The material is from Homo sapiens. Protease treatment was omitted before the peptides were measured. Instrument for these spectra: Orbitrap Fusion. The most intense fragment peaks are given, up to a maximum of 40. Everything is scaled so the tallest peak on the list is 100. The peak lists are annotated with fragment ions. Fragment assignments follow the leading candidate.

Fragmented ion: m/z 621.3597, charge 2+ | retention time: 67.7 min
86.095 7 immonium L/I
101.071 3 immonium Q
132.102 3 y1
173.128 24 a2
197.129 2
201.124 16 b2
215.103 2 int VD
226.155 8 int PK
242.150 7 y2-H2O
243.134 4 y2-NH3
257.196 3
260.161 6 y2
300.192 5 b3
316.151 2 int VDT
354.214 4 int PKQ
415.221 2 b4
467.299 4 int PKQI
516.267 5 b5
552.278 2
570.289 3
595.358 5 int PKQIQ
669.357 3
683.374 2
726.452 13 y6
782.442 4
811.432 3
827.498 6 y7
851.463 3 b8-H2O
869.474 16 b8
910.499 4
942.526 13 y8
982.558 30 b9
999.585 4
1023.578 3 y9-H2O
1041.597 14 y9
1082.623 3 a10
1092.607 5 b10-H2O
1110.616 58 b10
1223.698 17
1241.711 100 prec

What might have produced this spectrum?
1. SLVDTPKQIQL (0.99)